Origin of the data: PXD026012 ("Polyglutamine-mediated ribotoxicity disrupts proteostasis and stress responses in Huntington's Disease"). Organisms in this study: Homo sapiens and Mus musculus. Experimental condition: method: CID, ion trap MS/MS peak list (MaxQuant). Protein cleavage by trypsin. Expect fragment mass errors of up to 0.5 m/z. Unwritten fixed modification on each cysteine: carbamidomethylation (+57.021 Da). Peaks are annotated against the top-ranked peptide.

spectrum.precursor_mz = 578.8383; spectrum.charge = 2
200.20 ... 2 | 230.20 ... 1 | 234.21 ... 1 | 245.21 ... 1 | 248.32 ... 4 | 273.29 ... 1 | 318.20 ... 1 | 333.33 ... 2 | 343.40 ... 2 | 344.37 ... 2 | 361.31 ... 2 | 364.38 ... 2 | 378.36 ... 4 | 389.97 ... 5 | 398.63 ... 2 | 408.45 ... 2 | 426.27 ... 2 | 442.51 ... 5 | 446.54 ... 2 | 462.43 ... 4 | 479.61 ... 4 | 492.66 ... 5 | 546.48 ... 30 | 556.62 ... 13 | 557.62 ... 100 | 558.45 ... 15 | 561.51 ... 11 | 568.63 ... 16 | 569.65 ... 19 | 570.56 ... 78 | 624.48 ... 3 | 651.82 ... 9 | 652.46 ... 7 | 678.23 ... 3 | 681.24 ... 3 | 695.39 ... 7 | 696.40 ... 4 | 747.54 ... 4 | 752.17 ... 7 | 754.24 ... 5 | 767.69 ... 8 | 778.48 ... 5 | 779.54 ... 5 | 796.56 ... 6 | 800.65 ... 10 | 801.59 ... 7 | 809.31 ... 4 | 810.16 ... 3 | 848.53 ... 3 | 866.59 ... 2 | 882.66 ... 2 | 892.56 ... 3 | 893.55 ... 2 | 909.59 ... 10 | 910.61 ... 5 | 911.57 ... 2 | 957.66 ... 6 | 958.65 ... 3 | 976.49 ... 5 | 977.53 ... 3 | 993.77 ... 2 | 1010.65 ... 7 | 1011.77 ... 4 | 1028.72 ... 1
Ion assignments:
- 200.20: b1
- 248.32: y2
- 361.31: y3
- 426.27: b3
- 462.43: y4
- 561.51: y5
- 569.65: p-H2O^2
- 695.39: b6
- 778.48: b7-H2O
- 779.54: b7-NH3
- 796.56: b7
- 892.56: b8-NH3
- 893.55: b8-NH3 13C
- 909.59: b8
- 910.61: b8 13C
- 957.66: y9
- 958.65: y9 13C
- 1010.65: b9
- 1011.77: b9 13C
Peptide: [Carbamyl]-RPELGVTLTK [fairly high]
Molecular formula: C50H89N15O16 | Calculated monoisotopic mass: 1155.6612 Da | Precursor mass error: +0.8 ppm | Cleavages seen: 7 of 9 | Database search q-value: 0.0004 | Protein: Glycogenin-1 (GYG1, P46976) | Precursor neutral mass: 1155.662 Da | Order not shown by the fragments: P2-E3, L4-G5